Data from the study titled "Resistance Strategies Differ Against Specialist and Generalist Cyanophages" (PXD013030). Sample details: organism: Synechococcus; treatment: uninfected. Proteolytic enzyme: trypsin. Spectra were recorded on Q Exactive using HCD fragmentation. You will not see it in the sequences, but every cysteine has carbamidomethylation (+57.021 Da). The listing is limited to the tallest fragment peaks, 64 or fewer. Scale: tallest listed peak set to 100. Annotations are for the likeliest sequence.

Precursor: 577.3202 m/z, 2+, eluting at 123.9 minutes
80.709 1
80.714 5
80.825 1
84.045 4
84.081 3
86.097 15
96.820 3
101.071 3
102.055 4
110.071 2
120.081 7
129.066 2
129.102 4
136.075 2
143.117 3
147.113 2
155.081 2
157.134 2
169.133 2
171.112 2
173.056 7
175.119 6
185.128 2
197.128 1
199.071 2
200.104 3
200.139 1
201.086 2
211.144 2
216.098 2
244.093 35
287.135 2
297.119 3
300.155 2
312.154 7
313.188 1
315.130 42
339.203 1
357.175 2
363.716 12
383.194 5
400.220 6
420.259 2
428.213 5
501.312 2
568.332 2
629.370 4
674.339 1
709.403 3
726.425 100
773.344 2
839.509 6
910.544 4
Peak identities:
  175.12 y_1 +R
  501.31 y_5
  629.37 y_7 +GA
  726.43 y_8 +P
  363.72 y_8 2+
  839.51 y_9 +L
  420.26 y_9 2+
  910.54 y_10 +A
  173.06 b_2 +DG
  244.09 b_3 +A
  315.13 b_4 +A
  428.21 b_5 +L
  709.40 y_8-NH3
  297.12 b_4-H2O
  216.10 a_3
  287.14 a_4
  400.22 a_5
  101.07 GA-CO internal
  129.07 GA internal
  155.08 PG internal
  157.13 AL-CO internal
  185.13 AL internal
  200.10 GAA internal
  211.14 LP internal
  313.19 GAAL internal
  339.20 ALPG internal
  86.10 Imm-L/I
Ranking: {"DGAALPGALAAAR": 0.99}
Mods: none
Molecular formula: C49H84N16O16
Monoisotopic mass: 1152.6251 Da
Mass error: +0.6 ppm
Share of listed intensity explained: 79%
Order not shown by the fragments: D1-G2, G7-A8, L9-A12